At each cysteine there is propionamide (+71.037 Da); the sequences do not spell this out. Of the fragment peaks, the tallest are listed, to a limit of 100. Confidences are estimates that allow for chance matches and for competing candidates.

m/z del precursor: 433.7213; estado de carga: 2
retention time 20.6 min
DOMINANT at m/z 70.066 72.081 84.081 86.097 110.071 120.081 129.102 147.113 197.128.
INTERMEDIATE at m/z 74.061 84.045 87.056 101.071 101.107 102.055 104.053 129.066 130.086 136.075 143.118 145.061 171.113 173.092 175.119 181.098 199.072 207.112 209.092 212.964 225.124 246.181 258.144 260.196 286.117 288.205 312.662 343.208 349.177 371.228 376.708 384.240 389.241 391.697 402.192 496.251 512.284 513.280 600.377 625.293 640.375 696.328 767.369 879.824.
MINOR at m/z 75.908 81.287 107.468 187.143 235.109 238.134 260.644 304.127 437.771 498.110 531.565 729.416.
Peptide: VAAEFSSR
Confidence in the match: 99%
Mods: none; Precursor error: -1.5 ppm; Matched intensity: 26%; Cleavages seen: 5 of 7; From protein: Vacuolar protein sorting-associated protein 52 homolog (VPS52, E1BDC9); Species: Bos taurus; Neutral mass: 865.428 Da
Annotated peaks: 72.081 (Imm-V) | 84.045 (Imm-E-H2O) | 102.055 (Imm-E) | 120.081 (Imm-F) | 143.118 (a2) | 171.113 (b2) | 175.119 (y1) | 496.251 (y4) | 625.293 (y5) | 696.328 (y6) | 767.369 (y7)

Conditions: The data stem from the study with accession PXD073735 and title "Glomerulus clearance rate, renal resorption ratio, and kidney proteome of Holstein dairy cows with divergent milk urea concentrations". Material from Bos taurus was analysed. The digesting enzyme was trypsin. Spectra from Q Exactive HF.